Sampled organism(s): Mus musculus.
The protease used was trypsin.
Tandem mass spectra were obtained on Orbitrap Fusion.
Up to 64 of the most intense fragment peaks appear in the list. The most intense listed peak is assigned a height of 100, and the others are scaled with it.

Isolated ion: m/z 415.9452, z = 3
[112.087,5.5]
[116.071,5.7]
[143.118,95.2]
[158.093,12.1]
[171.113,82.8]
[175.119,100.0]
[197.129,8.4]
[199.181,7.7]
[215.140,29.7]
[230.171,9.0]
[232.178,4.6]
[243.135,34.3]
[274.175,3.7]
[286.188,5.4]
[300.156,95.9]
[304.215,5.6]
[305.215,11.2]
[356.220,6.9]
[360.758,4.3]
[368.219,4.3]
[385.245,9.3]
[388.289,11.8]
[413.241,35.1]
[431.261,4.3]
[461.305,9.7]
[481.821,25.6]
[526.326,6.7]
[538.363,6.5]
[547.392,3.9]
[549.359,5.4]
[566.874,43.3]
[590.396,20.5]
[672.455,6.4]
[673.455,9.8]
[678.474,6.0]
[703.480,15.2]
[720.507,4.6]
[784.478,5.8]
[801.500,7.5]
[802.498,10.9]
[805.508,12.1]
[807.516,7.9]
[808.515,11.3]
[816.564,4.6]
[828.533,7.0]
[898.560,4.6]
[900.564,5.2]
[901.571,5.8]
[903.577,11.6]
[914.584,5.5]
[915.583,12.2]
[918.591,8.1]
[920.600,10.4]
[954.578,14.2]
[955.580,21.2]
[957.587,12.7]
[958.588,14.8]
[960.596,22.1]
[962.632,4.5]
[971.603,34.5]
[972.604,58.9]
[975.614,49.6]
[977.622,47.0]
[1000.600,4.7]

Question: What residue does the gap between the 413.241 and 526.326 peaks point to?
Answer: The difference is 113.085, which corresponds to leucine or isoleucine (L/I), residue mass 113.084.

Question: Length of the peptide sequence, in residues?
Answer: Its length is 8 residues.

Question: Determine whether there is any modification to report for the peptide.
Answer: Yes: a TMTpro tag on K7.

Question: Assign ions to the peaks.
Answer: 175.119 [y1]; 300.156 [GIE internal]; 143.118 [a2]; 171.113 [b2]; 566.874 [y7++]; 413.241 [b4]; 481.821 [y5++]; 590.396 [y2-NH3]; 703.480 [y3-NH3]; 158.093 [y1-NH3]; 305.215 [whole tag]; 385.245 [a4]; 356.220 [IEI internal]; 526.326 [b5]; 538.363 [y6++]; 304.215 [y2++]; 112.087 [imm(R-NH3)]; 816.564 [y4-NH3]; 720.507 [y3]; 962.632 [y5]; 360.758 [y3++]

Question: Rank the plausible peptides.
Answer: IGIEIIK[+304.2071]R
ID confidence: very strong, 99%
Also possible: none close

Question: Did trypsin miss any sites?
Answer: Number missed: 1, directly after K7.

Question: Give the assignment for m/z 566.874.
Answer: m/z 566.874 represents y7++, namely the last 7 residues (GIEIIKR), charge 2+.